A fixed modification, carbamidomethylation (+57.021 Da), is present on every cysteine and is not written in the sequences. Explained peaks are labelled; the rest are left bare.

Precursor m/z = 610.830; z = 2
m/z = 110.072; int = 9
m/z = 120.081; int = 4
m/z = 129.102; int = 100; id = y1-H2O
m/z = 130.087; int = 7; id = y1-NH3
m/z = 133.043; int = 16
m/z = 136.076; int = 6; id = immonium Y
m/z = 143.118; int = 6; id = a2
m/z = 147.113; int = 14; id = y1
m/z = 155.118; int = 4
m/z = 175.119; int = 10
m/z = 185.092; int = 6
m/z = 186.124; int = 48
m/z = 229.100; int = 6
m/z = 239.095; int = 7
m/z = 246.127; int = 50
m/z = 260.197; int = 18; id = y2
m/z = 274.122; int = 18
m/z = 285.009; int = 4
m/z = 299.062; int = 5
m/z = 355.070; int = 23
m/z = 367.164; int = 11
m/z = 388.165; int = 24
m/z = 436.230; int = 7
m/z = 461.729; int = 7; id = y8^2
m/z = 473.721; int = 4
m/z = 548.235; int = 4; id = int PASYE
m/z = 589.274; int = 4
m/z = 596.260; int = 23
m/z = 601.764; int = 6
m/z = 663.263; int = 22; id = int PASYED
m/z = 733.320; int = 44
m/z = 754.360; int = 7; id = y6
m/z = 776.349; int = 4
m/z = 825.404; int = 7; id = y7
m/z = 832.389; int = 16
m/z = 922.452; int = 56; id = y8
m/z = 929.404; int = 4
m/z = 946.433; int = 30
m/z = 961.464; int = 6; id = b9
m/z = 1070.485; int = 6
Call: LGKPASYEDIK 99%
Mods: none
Elemental formula: C55H89N13O18
Matched intensity: 40%
Bond coverage: 5 of 10
From protein: glyceraldehyde-3-phosphate dehydrogenase (phosphorylating) (GEV33_007948, A0A8J6HIR4)
Order not shown by the fragments: L1-K3, S6-D9
Likely also present: CLNVHCNFR, 2+, precursor 610.28. Ions: y1 at 175.119, b2 at 274.122, b3 at 388.165, y3 at 436.230, y4 at 596.260, y5 at 733.320, y6 at 832.389, y7 at 946.433

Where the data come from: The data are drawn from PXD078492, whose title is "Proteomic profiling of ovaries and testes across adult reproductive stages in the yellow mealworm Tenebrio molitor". Source species: Tenebrio molitor. Sample conditions: material: ovary; time: 1 days post-eclosion. Digestion enzyme: trypsin. The instrument in this experiment was Q Exactive HF; ions were fragmented by HCD.